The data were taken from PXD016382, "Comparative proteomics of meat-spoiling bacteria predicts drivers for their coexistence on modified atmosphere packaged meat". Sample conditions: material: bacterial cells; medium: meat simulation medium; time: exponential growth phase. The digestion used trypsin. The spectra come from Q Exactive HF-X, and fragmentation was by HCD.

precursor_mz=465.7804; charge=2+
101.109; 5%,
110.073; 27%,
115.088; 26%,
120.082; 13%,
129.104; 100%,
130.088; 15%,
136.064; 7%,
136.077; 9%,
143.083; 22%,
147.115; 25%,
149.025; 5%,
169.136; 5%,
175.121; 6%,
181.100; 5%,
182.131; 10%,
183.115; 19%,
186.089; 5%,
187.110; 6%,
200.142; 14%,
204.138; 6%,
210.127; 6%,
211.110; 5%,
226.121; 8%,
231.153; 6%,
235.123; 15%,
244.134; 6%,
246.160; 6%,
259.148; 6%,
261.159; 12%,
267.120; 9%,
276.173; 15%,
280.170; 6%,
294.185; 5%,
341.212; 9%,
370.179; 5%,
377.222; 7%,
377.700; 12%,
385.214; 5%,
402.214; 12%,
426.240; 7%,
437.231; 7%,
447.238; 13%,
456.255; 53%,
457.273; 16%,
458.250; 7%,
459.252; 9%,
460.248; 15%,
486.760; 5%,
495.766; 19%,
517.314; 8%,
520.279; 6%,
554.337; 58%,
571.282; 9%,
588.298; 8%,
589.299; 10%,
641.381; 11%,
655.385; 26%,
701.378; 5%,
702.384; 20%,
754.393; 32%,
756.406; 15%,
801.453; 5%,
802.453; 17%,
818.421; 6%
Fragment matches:
ion	m/z
y1+ +K	147.12
y2+ +N	261.16
y5+ +PPV	554.34
y6+ +T	655.39
y7+ +F	802.45
b2+ +KF	276.17
b3+ +T	377.22
y1-H2O+	129.10
y1-NH3+	130.09
y2-NH3+	244.13
b2-NH3+	259.15
a1+	101.11
PPV internal	294.19
imm(F)	120.08
Peptide matches: {"KFTPPVNK": "99%"}
Formula: C44H71N11O11
Precursor mass error: +13.7 ppm
Order taken from the database: P4-V6